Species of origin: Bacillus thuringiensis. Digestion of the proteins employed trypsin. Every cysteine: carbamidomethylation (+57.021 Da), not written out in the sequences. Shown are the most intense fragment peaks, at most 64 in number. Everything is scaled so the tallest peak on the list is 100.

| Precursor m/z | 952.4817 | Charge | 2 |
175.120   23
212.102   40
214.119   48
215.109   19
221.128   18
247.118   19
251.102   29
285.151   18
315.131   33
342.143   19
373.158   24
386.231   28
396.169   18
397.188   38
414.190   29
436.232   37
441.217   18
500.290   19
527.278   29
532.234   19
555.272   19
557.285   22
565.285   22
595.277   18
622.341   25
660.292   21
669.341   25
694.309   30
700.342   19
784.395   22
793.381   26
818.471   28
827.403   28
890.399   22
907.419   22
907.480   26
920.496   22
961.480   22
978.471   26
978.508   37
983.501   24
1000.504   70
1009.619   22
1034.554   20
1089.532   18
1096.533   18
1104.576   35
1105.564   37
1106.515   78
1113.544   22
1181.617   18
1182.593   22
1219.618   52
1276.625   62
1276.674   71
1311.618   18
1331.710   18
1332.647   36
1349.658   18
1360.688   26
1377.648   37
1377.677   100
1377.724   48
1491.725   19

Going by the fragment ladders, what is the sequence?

Precursor (2+) at m/z 952.4817: neutral mass 1902.949 Da.

y series, C-terminal end first, starting from the mass of water plus a proton (19.018):
y1 175.120: +156.102 = R
y3 436.232: +261.112 = a mass that would fit F + N
y5 694.309: +258.077 = a mass that would fit E + E
y6 793.381: +99.072 = V
y7 907.419: +114.038 = N
y8 978.471: +71.052 = A
y9 1106.515: +128.044 = Q
y10 1219.618: +113.103 = L/I
y11 1276.625: +57.007 = G
y12 1377.677: +101.052 = T
From the final y ion to the whole peptide (MH+): 526.28 = a stretch of undetermined residues

The b series is read from the N-terminus and starts from a proton (1.007):
b2 214.119: +213.112 = a mass that would fit G + R, or N + V
b3 285.151: +71.032 = A
b5 527.278: +242.127 = a mass that would fit E + L/I, or K + N

Together the steps give [213.112]A[242.127]TGLQANV[258.077][261.112]R, with each open stretch written as its mass. Any L could be I.

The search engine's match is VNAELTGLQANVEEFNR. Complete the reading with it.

VN accounts for the 213.112 gap (calc. 213.111).
EL accounts for the 242.127 gap (calc. 242.127).
EE accounts for the 258.077 gap (calc. 258.085).
FN accounts for the 261.112 gap (calc. 261.111).
Whole peptide: calculated 1902.944 Da, measured 1902.949.

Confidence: 99%
Annotated peaks: 175.12 (y(1)), 214.12 (b(2)), 285.15 (b(3)), 315.13 (int NAE), 436.23 (y(3)), 527.28 (b(5)), 694.31 (y(5)), 793.38 (y(6)), 890.40 (y(7)-NH3), 907.42 (y(7)), 978.47 (y(8)), 1106.52 (y(9)), 1219.62 (y(10)), 1276.63 (y(11)), 1377.68 (y(12))